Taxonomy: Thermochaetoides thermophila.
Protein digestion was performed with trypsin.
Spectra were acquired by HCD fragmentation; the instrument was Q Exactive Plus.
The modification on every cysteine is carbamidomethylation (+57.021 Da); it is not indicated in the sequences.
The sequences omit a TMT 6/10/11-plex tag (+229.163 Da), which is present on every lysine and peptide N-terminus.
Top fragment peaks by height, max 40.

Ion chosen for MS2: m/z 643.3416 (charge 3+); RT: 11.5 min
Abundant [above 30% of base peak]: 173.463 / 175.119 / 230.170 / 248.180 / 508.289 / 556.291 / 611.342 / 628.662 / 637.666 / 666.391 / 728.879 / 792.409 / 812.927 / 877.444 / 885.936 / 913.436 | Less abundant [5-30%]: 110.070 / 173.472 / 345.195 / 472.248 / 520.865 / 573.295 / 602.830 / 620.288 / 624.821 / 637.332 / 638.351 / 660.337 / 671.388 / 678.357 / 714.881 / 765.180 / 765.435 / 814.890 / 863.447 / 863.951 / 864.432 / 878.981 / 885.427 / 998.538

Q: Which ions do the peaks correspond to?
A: 175.119: y1, 472.248: y4, 573.295: y5, 913.436: y8, 792.409: y14++, 345.195: b1, 671.388: b4, 508.289: b7++, 678.357: b10++, 728.879: b11++, 812.927: b13++, 877.444: b14++, 998.538: b7-NH3, 637.332: parent-H2O+++, 637.666: parent-NH3+++, 230.170: intact tag

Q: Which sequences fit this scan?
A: DVLNTSRPNETPAER
Estimated confidence: high

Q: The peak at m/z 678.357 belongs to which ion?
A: Ion b10++ is the peak at m/z 678.357: the first 10 residues (DVLNTSRPNE), charge 2+.